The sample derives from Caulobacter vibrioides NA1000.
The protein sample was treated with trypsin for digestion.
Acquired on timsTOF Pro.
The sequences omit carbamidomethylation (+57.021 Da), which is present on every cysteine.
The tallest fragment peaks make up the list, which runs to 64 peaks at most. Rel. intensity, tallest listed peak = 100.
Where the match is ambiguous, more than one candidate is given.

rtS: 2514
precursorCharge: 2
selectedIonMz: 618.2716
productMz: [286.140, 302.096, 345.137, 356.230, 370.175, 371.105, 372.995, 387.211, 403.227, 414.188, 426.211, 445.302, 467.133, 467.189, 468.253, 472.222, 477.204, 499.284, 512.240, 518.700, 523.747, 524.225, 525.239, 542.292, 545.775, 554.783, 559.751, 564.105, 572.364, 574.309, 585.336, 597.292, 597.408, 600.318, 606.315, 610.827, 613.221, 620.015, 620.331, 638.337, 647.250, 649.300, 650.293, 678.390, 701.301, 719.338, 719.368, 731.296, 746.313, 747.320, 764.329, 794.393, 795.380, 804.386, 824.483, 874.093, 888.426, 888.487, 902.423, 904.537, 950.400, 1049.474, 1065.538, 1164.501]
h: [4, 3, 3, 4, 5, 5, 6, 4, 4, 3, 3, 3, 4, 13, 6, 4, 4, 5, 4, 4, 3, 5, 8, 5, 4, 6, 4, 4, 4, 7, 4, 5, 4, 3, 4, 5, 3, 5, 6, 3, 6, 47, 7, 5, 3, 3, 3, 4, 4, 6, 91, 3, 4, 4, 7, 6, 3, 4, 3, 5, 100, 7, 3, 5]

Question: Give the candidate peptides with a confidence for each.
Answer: ADVWDDMLDR 99%

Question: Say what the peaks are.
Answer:
286.140: b(3)
403.227: y(3)
467.189: y(7)-NH3^2
472.222: b(4)
525.239: y(8)^2
649.300: y(5)
746.313: y(6)-H2O
764.329: y(6)
950.400: y(7)
1049.474: y(8)
1164.501: y(9)

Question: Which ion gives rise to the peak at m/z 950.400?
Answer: The annotation at m/z 950.400 is y(7), which stands for the last 7 residues (WDDMLDR), charge 1+.

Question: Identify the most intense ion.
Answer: Peak at m/z 950.400, assigned y(7): the last 7 residues (WDDMLDR), charge 1+.